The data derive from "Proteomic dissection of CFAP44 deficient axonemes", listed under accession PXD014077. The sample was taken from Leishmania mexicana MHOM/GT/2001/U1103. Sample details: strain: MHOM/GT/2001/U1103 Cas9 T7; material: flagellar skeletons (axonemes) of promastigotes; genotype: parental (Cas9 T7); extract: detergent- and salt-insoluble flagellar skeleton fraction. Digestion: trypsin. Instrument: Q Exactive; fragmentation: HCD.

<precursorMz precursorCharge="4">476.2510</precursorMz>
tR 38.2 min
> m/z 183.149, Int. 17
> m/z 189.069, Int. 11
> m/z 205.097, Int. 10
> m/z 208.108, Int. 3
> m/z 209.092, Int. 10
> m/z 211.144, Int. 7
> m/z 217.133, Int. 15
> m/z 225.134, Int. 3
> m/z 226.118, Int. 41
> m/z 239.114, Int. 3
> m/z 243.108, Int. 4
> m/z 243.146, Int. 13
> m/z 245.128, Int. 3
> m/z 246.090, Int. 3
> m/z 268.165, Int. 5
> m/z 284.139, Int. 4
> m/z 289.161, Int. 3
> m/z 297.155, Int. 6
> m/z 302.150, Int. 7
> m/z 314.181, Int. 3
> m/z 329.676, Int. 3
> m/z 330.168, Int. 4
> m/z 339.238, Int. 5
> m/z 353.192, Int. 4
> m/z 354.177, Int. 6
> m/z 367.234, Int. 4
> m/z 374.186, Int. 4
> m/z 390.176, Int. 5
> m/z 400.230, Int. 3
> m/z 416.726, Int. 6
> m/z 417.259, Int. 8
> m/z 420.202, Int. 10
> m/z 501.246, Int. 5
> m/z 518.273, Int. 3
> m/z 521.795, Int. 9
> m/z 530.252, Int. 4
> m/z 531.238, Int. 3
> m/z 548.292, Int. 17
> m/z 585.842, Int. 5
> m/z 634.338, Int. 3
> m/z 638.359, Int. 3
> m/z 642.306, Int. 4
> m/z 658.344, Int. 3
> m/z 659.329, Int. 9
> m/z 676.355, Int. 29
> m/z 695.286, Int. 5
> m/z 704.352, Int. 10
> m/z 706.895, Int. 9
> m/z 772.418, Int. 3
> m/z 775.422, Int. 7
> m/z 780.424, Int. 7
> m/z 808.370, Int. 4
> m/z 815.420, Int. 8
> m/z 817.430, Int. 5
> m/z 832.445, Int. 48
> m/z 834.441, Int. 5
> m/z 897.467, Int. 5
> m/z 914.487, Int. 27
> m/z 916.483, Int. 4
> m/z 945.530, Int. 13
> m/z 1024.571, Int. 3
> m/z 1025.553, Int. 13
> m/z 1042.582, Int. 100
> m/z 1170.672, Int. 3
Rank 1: GMGPFGANKPIGVQMNRK
Confidence in the match: firm, 99%
Molecular formula: C82H136N26O22S2 | Calculated monoisotopic mass: 1900.9764 Da | Error: -0.8 ppm | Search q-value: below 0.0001 | Protein: Uncharacterized protein (LMXM_31_3010, E9B384) | Location: 9-26 | Taxon: Leishmania mexicana | Stretches of unproven order: G1-M2, G6-N8, N16-K18
Ion assignments: 183.149 (int. PI-CO), 189.069 (b2), 205.097 (int. FG), 211.144 (int. PI), 217.133 (int. PF-CO), 243.108 (int. GAN), 243.146 (int. NK), 245.128 (int. PF), 246.090 (b3), 268.165 (int. PIG), 302.150 (int. GPF), 314.181 (int. ANK), 330.168 (y5-NH3^2+), 339.238 (int. KPI), 367.234 (int. PIGV), 390.176 (int. FGAN), 400.230 (y3-NH3), 416.726 (y7^2+), 417.259 (y3), 521.795 (y9^2+), 530.252 (int. QMNR), 548.292 (y4), 585.842 (y10^2+), 659.329 (y5-NH3), 676.355 (y5), 706.895 (y13^2+), 775.422 (y6), 780.424 (y14^2+), 815.420 (y7-NH3), 832.445 (y7), 945.530 (y8), 1025.553 (y9-NH3), 1042.582 (y9), 1170.672 (y10)